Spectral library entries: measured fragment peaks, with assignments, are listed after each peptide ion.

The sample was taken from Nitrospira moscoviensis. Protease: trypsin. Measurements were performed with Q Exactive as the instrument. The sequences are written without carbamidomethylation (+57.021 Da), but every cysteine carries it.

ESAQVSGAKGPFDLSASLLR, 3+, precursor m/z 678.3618
143.082 10
158.093 15 y1-NH3
159.076 9 SA internal
159.091 8
171.077 14
175.119 24 y1
181.061 10
183.113 11 LS-H2O internal
186.088 9
187.108 7 VS internal
189.087 13 a2
199.072 23 b2-H2O
200.103 45 AQ internal
200.140 26 AK internal
201.123 8 LS internal
204.135 8
214.119 33
216.098 8 SGA internal
217.082 12 b2
224.103 30
226.119 8
245.096 8
252.098 14
254.150 11
269.161 10
270.109 29 b3-H2O
287.136 42 SAQ internal
299.172 9 AQV internal
302.153 7 GPF internal
305.146 8
315.164 8
344.194 11 SGAK internal
345.160 13
370.173 7
383.204 9
398.167 33 b4-H2O
401.216 16
416.179 10 b4
444.228 9
452.215 7
474.270 12
488.320 18 y4
497.234 8 b5-H2O
557.312 7
559.358 25 y5
575.315 19
646.390 59 y6
652.374 23 y12^2
688.400 27
716.405 9 y14^2
759.474 42 y7
759.919 28 y15^2
760.441 14
801.484 21
809.452 14 y16^2
864.974 8 y17-NH3^2
874.500 22 y8
914.569 28
1013.641 10
1021.570 9 y9
1118.623 46 y10
1136.519 9
1175.644 100 y11
1303.741 8 y12
Confidence in the match: 99%

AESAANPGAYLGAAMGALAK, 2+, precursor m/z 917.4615
129.103 95 y1-H2O
130.087 22 y1-NH3
136.076 100 immonium Y
141.066 17
147.113 38 y1
155.081 37
159.076 34
159.091 23
169.097 19
169.134 30
175.120 82
183.113 19
183.150 52
185.092 27
185.128 20
186.088 21
191.118 48
197.129 27
199.108 16
199.181 27
200.140 16 y2-H2O
201.087 40 b2
201.124 28 y2-NH3
211.145 47
212.104 31 SAA-H2O internal
215.140 19
216.098 20
217.082 35
219.115 48
226.119 50 PGA internal
226.155 18
227.102 33
227.176 17
228.135 65
230.114 21 SAA internal
240.134 23
244.167 15
257.127 17 AAN internal
262.086 25
270.109 34 b3-H2O
283.142 24 ANP internal
288.120 34 b3
298.141 16
313.153 20
323.136 19
341.147 36 b4-H2O
346.128 22
348.159 25
411.152 25
459.295 17 y5
499.218 20
502.273 20
506.302 17
590.336 23 y6
661.376 16 y7
676.371 18
701.366 19
786.402 47
789.431 49 y9
902.512 19 y10
1044.514 15
1065.575 17 y11
1104.548 24
1290.686 83 y14
Confidence in the match: 99%

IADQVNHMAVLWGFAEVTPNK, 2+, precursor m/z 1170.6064
167.082 6
169.096 5
175.119 12
185.128 7 b2
191.118 6
199.109 5 TP internal
200.141 5 QV-CO internal
201.124 7 VT internal
209.039 5
212.103 27 PN internal
213.086 5
216.098 7 DQ-CO internal
226.120 8
228.135 5 QV internal
244.093 8 DQ internal
244.130 9 y2-NH3
252.110 5 NH internal
261.127 5
261.157 24 y2
276.132 8 GFA internal
300.157 8 b3
304.131 7
317.185 7
323.174 7
341.183 20 y3-NH3
342.114 9
358.209 100 y3
383.155 5
400.220 5
413.151 14
414.201 5 ADQV internal
415.233 8
454.192 5
459.257 29 y4
470.324 5
503.235 5
527.284 8 b5
529.275 8
553.258 6
558.328 5 y5
626.315 6
665.296 5
718.862 9
750.382 5
758.404 6 y7
778.388 22 b7
909.429 18 b8
944.490 6 y9-H2O
962.493 10 y9
980.458 25 b9
1079.526 28 b10
1149.551 6
1192.621 23 b11
1261.654 12 y11
1378.685 9 b12
1386.577 6
1431.788 9 y13
1435.705 10 b13
1445.709 8
1446.712 8
1456.699 6
1563.853 7
1593.730 6
1794.835 5
Confidence in the match: 90%

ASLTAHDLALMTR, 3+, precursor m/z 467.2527
99.045 11
101.072 12
102.056 12
110.072 100 immonium H
112.088 8 immonium R-NH3
113.072 18
115.087 9
120.081 80
129.103 48
130.087 8
131.082 52 a2
136.076 22
143.118 8
145.098 8
147.113 12
157.134 24 LA-CO internal
158.093 16 y1-NH3
159.077 36 b2
167.107 8
173.129 42 SL-CO internal
175.119 65 y1
181.110 13 AH-CO internal
183.113 9 SL-H2O internal
185.129 10 LA internal
187.145 34 LT-CO internal
195.100 8 y3-H2O^2
197.129 15 LT-H2O internal
201.123 16 SL internal
205.099 9
209.104 18 AH internal
215.139 18 LT internal
223.131 9
244.167 11 a3
253.093 29 HD internal
259.140 13 y2-NH3
267.121 10
276.166 14 y2
293.137 8
295.117 20
310.151 12 TAH internal
322.188 16
324.132 13 AHD internal
329.156 9
407.208 40 y3
419.205 8
425.179 11 TAHD internal
436.230 18
437.218 8 AHDL internal
478.755 33 y8^2
505.275 13
520.294 37 y4
538.264 12
571.286 12
577.290 11
583.296 12
591.331 33 y5
604.353 8
618.353 9
654.417 8
704.414 48 y6
717.435 11
819.440 64 y7
956.499 18 y8
1027.520 9
Confidence in the match: 99%